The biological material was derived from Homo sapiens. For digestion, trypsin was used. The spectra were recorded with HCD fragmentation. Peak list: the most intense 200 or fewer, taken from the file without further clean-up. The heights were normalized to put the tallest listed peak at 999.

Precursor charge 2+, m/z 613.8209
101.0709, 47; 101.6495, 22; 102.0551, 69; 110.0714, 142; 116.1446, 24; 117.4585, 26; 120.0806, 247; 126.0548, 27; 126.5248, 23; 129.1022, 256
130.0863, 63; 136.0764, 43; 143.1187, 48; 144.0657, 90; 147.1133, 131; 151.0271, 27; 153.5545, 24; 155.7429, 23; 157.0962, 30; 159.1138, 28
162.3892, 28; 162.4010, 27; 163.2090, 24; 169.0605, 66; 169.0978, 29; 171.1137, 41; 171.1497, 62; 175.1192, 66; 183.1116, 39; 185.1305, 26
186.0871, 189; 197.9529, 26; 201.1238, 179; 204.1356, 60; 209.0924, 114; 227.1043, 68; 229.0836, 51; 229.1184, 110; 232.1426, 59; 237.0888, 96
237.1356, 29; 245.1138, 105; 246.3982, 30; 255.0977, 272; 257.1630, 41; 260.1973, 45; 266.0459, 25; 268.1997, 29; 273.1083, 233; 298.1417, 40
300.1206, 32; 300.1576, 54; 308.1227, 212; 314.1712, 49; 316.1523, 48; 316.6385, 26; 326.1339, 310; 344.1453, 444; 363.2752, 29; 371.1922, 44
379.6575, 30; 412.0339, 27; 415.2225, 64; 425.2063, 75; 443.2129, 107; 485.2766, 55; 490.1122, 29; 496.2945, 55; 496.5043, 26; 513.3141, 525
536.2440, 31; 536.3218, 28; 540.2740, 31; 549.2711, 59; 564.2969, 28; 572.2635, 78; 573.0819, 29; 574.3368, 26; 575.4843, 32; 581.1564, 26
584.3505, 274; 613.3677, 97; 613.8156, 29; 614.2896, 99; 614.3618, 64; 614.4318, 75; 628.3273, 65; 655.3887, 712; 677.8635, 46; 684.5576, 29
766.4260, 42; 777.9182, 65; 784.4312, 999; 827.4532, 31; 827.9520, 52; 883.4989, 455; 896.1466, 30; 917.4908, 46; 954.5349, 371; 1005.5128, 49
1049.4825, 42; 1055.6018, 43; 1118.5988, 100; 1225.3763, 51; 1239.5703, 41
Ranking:
1) [+42.0106]-ETAVEAAPALGR, very strong, 99%
Mods: acetylation on the N-terminus; Monoisotopic mass: 1225.6303 Da; Explained intensity: 57%; Cleavages seen: 8 of 11; Protein's organism: Homo sapiens; Measured neutral mass: 1225.627 Da
Peak identities: y1 = 175.12, y2 = 232.14, y5 = 513.31, y6 = 584.35, y7 = 655.39, y8 = 784.43, y9 = 883.50, y10 = 954.53, b2 = 273.11, b3 = 344.15, b4 = 443.21, y8-H2O = 766.43, b2-H2O = 255.10, b3-H2O = 326.13, b4-H2O = 425.21, a1 = 144.07, a2 = 245.11, a3 = 316.15, internal AV-CO = 143.12, internal AP = 169.10, internal AV = 171.11, internal AL = 185.13, internal VE-CO = 201.12, internal VE = 229.12, internal AVE = 300.16, internal AVEA = 371.19, imm E = 102.06